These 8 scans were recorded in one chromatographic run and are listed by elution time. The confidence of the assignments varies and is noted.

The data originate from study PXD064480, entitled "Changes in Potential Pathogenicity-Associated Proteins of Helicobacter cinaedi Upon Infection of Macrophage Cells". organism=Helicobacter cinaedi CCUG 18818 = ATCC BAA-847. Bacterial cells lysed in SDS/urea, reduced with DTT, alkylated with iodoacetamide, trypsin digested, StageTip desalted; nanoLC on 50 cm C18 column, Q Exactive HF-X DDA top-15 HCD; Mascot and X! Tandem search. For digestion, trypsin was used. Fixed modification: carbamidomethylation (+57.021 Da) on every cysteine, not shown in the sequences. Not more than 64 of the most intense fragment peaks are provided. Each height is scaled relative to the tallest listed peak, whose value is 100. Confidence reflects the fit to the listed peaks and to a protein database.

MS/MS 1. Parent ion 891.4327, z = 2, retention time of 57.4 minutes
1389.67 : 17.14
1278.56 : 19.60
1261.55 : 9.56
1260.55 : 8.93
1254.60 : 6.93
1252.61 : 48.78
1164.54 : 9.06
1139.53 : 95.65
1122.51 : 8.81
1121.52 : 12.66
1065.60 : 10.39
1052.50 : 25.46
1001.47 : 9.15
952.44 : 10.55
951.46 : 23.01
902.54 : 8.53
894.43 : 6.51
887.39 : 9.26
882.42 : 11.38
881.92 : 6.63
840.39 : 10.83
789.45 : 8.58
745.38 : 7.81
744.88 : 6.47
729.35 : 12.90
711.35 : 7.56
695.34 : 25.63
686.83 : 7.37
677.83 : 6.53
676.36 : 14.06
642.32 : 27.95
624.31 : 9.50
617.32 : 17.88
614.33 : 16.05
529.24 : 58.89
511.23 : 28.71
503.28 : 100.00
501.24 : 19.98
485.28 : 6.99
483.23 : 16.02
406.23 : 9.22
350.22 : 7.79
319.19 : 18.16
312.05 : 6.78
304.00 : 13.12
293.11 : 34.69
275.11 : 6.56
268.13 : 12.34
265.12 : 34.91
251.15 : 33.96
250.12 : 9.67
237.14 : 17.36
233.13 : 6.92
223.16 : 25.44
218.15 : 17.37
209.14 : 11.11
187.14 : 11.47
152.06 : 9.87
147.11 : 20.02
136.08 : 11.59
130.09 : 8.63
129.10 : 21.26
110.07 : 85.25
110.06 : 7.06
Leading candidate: EYVHLSTGNYNPSTAK isolated at M+1
Probability: 0.99
Theoretical neutral mass: 1779.8428 Da
Protein match: Polyphosphate kinase (ppk, A0AAI8MNP2)
Position in protein: 444-459
Species: Helicobacter cinaedi
Residues the ladder does not order: E1-Y2
Assignments:
| m/z | ion |
|---|---|
| 147.11 | y1 |
| 218.15 | y2 |
| 319.19 | y3 |
| 406.23 | y4 |
| 503.28 | y5 |
| 617.32 | y6 |
| 894.43 | y8 |
| 951.46 | y9 |
| 1052.50 | y10 |
| 1139.53 | y11 |
| 1252.61 | y12 |
| 1389.67 | y13 |
| 695.34 | y13++ |
| 744.88 | y14++ |
| 293.11 | b2 |
| 529.24 | b4 |
| 642.32 | b5 |
| 729.35 | b6 |
| 1001.47 | b9 |
| 501.24 | b9++ |
| 1164.54 | b10 |
| 1278.56 | b11 |
| 129.10 | y1-H2O |
| 130.09 | y1-NH3 |
| 485.28 | y5-H2O |
| 1121.52 | y11-H2O |
| 1122.51 | y11-NH3 |
| 686.83 | y13-NH3++ |
| 275.11 | b2-H2O |
| 511.23 | b4-H2O |
| 624.31 | b5-H2O |
| 711.35 | b6-H2O |
| 1260.55 | b11-H2O |
| 1261.55 | b11-NH3 |
| 265.12 | a2 |
| 614.33 | a5 |
| 881.92 | p-H2O++ |
| 882.42 | p-NH3++ |
| 209.14 | int VH-CO |
| 223.16 | int HL-CO |
| 237.14 | int VH |
| 251.15 | int HL |
| 350.22 | int VHL |
| 110.07 | immonium H |
| 136.08 | immonium Y |
| 745.38 | y14++ 13C |

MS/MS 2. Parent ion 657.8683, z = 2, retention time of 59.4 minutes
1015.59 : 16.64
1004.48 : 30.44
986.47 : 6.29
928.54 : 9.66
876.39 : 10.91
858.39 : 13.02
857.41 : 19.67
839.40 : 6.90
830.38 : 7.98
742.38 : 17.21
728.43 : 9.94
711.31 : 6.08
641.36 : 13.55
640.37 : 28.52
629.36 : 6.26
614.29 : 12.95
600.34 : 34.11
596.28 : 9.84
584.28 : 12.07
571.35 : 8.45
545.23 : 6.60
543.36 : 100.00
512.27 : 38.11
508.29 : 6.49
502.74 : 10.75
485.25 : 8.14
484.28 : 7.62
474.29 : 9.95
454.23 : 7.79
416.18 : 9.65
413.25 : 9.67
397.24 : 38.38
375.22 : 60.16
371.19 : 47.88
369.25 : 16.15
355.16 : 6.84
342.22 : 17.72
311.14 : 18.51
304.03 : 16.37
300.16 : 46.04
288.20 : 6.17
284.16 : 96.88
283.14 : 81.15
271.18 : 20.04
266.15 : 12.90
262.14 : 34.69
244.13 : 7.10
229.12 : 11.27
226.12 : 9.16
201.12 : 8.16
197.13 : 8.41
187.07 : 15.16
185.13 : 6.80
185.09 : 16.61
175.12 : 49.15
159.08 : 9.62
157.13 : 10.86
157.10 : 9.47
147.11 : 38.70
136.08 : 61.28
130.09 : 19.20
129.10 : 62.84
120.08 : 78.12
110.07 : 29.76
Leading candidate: N[+0.9840]ALSSLKPEQVK
Probability: 0.75
Assignments:
| m/z | ion |
|---|---|
| 147.11 | y1 |
| 600.34 | y5 |
| 728.43 | y6 |
| 928.54 | y8 |
| 1015.59 | y9 |
| 508.29 | y9++ |
| 187.07 | b2 |
| 300.16 | b3 |
| 129.10 | y1-H2O |
| 130.09 | y1-NH3 |
| 159.08 | a2 |

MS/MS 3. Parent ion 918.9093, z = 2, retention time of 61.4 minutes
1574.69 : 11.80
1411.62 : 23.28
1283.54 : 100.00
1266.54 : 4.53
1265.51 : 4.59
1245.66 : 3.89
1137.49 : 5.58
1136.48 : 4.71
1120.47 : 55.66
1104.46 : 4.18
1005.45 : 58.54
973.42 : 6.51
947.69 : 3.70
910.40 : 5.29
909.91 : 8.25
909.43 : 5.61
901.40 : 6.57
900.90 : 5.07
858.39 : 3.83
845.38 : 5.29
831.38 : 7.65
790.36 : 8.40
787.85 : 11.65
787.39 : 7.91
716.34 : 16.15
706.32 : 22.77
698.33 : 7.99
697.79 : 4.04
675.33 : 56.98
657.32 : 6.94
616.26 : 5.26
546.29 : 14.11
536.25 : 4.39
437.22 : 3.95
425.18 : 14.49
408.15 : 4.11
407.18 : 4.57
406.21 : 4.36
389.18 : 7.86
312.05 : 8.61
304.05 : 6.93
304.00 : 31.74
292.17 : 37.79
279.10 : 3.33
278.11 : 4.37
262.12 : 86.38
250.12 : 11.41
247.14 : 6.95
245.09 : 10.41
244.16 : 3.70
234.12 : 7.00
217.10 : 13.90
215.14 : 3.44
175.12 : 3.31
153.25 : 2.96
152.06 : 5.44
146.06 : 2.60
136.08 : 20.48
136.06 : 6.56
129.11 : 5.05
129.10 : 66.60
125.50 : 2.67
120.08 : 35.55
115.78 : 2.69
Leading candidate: FNYKYDSQDERLEE isolated at M+1
Probability: 0.99
Theoretical neutral mass: 1834.8010 Da
Residues the ladder does not order: F1-N2, S7-Q8, R11-E14
Assignments:
| m/z | ion |
|---|---|
| 546.29 | y4 |
| 675.33 | y5 |
| 790.36 | y6 |
| 1005.45 | y8 |
| 1120.47 | y9 |
| 1283.54 | y10 |
| 1411.62 | y11 |
| 706.32 | y11++ |
| 1574.69 | y12 |
| 787.85 | y12++ |
| 262.12 | b2 |
| 425.18 | b3 |
| 716.34 | b5 |
| 657.32 | y5-H2O |
| 901.40 | y7-NH3 |
| 1265.51 | y10-H2O |
| 245.09 | b2-NH3 |
| 408.15 | b3-NH3 |
| 536.25 | b4-NH3 |
| 698.33 | b5-H2O |
| 234.12 | a2 |
| 250.12 | int NY-CO |
| 278.11 | int NY |
| 279.10 | int YD |
| 292.17 | int YK |
| 120.08 | immonium F |
| 129.11 | immonium R |
| 136.08 | immonium Y |

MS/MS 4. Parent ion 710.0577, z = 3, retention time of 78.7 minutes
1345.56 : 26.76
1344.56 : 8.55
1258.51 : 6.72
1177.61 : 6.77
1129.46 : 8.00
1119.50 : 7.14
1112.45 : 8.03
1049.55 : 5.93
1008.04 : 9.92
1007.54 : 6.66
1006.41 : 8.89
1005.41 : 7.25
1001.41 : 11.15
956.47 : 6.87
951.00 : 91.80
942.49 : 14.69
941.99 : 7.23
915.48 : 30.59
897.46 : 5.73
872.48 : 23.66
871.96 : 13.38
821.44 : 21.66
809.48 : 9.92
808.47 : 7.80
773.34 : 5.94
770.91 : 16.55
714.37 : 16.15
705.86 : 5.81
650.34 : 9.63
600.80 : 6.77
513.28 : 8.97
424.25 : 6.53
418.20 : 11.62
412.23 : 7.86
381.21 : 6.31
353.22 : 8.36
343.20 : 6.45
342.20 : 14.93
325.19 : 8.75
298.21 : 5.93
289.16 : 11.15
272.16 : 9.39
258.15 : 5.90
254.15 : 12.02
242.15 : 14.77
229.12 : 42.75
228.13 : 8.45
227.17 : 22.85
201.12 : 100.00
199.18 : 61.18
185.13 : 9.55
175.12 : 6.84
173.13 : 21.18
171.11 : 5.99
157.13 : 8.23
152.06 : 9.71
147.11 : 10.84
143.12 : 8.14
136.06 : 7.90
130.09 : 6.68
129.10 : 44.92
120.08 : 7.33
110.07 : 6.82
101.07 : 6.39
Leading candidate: IIASTTLQVQVGGGIRDENR isolated at M+1
Probability: 0.99
Theoretical neutral mass: 2126.1444 Da
Protein match: 1-(5-phosphoribosyl)-5-[(5-phosphoribosylamino)methylideneamino] imidazole-4-carboxamide isomerase (hisA, A0ABN0BCJ9)
Position in protein: 72-91
Species: Helicobacter cinaedi
Residues the ladder does not order: Q10-D17
Assignments:
| m/z | ion |
|---|---|
| 175.12 | y1 |
| 289.16 | y2 |
| 418.20 | y3 |
| 600.80 | y11++ |
| 650.34 | y12++ |
| 714.37 | y13++ |
| 770.91 | y14++ |
| 821.44 | y15++ |
| 871.96 | y16++ |
| 915.48 | y17++ |
| 951.00 | y18++ |
| 1007.54 | y19++ |
| 227.17 | b2 |
| 298.21 | b3 |
| 705.86 | y13-NH3++ |
| 941.99 | y18-H2O++ |
| 942.49 | y18-NH3++ |
| 199.18 | a2 |
| 228.13 | int GGI |
| 254.15 | int IAS-H2O |
| 272.16 | int IAS |
| 325.19 | int TLQ-H2O |
| 343.20 | int TLQ |
| 101.07 | immonium Q |
| 1008.04 | y19++ 13C |

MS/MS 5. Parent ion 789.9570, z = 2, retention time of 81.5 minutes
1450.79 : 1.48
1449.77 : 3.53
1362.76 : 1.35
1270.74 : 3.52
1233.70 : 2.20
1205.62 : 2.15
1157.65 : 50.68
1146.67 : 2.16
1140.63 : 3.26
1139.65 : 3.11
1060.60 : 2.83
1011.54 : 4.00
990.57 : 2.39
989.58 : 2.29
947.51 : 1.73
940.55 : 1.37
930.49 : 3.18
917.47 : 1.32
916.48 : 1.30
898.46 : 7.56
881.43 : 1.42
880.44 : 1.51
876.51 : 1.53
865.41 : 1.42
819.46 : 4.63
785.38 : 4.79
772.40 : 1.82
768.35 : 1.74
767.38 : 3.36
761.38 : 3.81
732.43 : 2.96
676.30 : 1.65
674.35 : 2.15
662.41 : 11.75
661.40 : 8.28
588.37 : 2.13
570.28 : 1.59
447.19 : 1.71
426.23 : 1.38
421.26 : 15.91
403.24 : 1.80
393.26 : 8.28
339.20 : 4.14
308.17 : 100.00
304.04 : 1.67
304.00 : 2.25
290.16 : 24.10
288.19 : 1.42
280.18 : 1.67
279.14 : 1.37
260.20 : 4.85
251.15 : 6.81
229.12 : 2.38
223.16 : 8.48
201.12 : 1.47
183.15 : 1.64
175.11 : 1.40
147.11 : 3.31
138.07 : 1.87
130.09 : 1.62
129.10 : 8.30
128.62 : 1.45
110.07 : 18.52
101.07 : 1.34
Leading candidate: GIHIPLQSGSSQILK isolated at M+1
Probability: 0.99
Theoretical neutral mass: 1576.8937 Da
Protein match: tRNA-2-methylthio-N(6)-dimethylallyladenosine synthase (miaB, A0AAI8MQ55)
Position in protein: 253-267
Species: Helicobacter cinaedi
Residues the ladder does not order: G1-H3, G9-S10, S11-Q12
Assignments:
| m/z | ion |
|---|---|
| 147.11 | y1 |
| 260.20 | y2 |
| 588.37 | y5 |
| 732.43 | y7 |
| 819.46 | y8 |
| 947.51 | y9 |
| 1060.60 | y10 |
| 1157.65 | y11 |
| 1270.74 | y12 |
| 308.17 | b3 |
| 421.26 | b4 |
| 1205.62 | b12 |
| 129.10 | y1-H2O |
| 130.09 | y1-NH3 |
| 930.49 | y9-NH3 |
| 1139.65 | y11-H2O |
| 1140.63 | y11-NH3 |
| 290.16 | b3-H2O |
| 403.24 | b4-H2O |
| 280.18 | a3 |
| 393.26 | a4 |
| 223.16 | int IH-CO |
| 251.15 | int IH |
| 339.20 | int PLQ |
| 426.23 | int PLQS |
| 570.28 | int PLQSGS |
| 101.07 | immonium Q |
| 110.07 | immonium H |

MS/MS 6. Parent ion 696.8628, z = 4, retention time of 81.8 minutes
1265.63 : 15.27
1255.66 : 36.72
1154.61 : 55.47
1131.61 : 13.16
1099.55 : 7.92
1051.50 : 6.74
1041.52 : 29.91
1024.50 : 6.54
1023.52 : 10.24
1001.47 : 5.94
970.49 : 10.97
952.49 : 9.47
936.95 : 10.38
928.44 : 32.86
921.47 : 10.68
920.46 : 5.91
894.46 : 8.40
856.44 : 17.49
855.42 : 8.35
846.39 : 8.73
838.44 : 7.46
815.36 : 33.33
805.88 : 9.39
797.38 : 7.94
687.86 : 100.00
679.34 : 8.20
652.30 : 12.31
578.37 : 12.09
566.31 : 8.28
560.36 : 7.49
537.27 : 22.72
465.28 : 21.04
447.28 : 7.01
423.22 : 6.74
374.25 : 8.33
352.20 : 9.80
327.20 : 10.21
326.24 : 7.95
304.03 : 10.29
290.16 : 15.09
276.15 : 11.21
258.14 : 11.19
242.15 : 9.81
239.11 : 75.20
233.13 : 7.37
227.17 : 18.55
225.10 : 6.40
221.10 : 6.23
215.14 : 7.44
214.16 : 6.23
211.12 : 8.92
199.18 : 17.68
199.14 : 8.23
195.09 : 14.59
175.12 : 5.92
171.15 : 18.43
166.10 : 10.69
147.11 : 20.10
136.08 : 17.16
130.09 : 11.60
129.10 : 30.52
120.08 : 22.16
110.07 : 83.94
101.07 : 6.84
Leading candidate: VVQILQTQYVESENKEYEIDKAR isolated at M+2
Probability: 0.95
Theoretical neutral mass: 2781.4185 Da
Protein match: Invasion antigen B (ciaB, A0AAI8MMN6)
Position in protein: 75-97
Species: Helicobacter cinaedi
Residues the ladder does not order: I4-Q6, T7-Q8, E11-E13, N14-K15, Y17-D20, K21-A22
Assignments:
| m/z | ion |
|---|---|
| 175.12 | y1 |
| 374.25 | y3 |
| 894.46 | y7 |
| 1023.52 | y8 |
| 1265.63 | y10 |
| 805.88 | y13++ |
| 855.42 | y14++ |
| 936.95 | y15++ |
| 1051.50 | y17++ |
| 199.14 | b2 |
| 327.20 | b3 |
| 797.38 | y13-NH3++ |
| 928.44 | y15-NH3++ |
| 171.15 | a2 |
| 101.07 | immonium Q |
| 136.08 | immonium Y |

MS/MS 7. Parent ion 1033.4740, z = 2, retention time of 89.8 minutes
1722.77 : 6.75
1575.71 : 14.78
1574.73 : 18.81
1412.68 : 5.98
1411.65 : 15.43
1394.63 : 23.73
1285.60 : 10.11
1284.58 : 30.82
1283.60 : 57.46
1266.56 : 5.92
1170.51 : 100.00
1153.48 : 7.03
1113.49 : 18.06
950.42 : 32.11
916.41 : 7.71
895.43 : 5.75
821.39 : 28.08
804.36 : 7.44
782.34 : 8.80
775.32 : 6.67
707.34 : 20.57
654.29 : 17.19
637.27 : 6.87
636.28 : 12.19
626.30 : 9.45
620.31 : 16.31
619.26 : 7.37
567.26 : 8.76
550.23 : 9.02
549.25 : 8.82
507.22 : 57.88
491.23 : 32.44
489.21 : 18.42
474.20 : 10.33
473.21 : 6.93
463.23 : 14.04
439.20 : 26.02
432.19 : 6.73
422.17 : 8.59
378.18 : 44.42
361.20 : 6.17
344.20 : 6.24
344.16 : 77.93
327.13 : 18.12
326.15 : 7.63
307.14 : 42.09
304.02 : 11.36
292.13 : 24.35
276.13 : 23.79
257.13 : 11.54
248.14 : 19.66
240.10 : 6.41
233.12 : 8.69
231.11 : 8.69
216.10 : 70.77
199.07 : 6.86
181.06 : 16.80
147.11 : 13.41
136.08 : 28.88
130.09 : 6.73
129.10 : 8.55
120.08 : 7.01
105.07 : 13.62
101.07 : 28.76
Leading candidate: SQQFYQLGYENSIEACK isolated at M+1
Probability: 0.99
Theoretical neutral mass: 2063.9259 Da
Protein match: Beta-lactamase (HCBAA847_0354, A0AAI8QFH2)
Position in protein: 100-116
Species: Helicobacter cinaedi
Residues the ladder does not order: S1-Q2
Assignments:
| m/z | ion |
|---|---|
| 147.11 | y1 |
| 307.14 | y2 |
| 378.18 | y3 |
| 507.22 | y4 |
| 620.31 | y5 |
| 707.34 | y6 |
| 821.39 | y7 |
| 950.42 | y8 |
| 1113.49 | y9 |
| 1170.51 | y10 |
| 1283.60 | y11 |
| 1411.65 | y12 |
| 1574.73 | y13 |
| 216.10 | b2 |
| 344.16 | b3 |
| 491.23 | b4 |
| 654.29 | b5 |
| 782.34 | b6 |
| 895.43 | b7 |
| 129.10 | y1-H2O |
| 130.09 | y1-NH3 |
| 489.21 | y4-H2O |
| 804.36 | y7-NH3 |
| 1153.48 | y10-NH3 |
| 1266.56 | y11-NH3 |
| 1394.63 | y12-NH3 |
| 916.41 | y15-H2O++ |
| 199.07 | b2-NH3 |
| 326.15 | b3-H2O |
| 327.13 | b3-NH3 |
| 473.21 | b4-H2O |
| 474.20 | b4-NH3 |
| 636.28 | b5-H2O |
| 637.27 | b5-NH3 |
| 463.23 | a4 |
| 248.14 | int QF-CO |
| 257.13 | int QQ |
| 276.13 | int QF |
| 292.13 | int YQ |
| 439.20 | int QFY |
| 567.26 | int QQFY |
| 101.07 | immonium Q |
| 120.08 | immonium F |
| 136.08 | immonium Y |

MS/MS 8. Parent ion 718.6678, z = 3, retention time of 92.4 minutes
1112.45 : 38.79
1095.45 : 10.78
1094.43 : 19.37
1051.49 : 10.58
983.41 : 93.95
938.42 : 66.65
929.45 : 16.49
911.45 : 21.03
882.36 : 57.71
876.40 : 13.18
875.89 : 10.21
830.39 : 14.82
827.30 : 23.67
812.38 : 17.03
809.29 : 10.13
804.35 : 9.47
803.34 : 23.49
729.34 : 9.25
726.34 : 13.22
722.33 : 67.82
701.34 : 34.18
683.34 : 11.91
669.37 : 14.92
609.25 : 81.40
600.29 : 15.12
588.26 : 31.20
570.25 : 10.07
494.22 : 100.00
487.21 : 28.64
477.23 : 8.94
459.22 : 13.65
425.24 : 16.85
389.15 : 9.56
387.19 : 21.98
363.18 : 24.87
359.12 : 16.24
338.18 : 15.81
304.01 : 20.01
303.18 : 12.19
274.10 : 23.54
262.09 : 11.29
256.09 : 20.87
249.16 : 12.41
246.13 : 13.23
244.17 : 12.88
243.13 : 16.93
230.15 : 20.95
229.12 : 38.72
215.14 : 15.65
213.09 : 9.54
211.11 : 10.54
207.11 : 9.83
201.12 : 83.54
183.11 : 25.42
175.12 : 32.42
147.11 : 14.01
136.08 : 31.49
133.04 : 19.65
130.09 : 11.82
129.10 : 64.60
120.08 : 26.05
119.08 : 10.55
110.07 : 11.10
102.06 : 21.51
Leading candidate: EVITKN[+0.9840]GGEIETCLDMGMR
Probability: 0.85
Theoretical neutral mass: 2152.9803 Da
Protein match: Small ribosomal subunit protein bS6 (rpsF, A0AAI8MLE7)
Position in protein: 28-46
Species: Helicobacter cinaedi
Residues the ladder does not order: E1-V2, I3-E9, G17-M18
Assignments:
| m/z | ion |
|---|---|
| 175.12 | y1 |
| 363.18 | y3 |
| 494.22 | y4 |
| 609.25 | y5 |
| 722.33 | y6 |
| 882.36 | y7 |
| 983.41 | y8 |
| 1112.45 | y9 |
| 229.12 | b2 |
| 929.45 | b9 |
| 1094.43 | y9-H2O |
| 211.11 | b2-H2O |
| 425.24 | b4-H2O |
| 911.45 | b9-H2O |
| 102.06 | a1 |
| 201.12 | a2 |
| 215.14 | int IT |
| 230.15 | int TK |
| 243.13 | int EI |
| 262.09 | int TC |
| 359.12 | int N[+0.9840]GGE |
| 389.15 | int CLD |
| 133.04 | immonium C(cam) |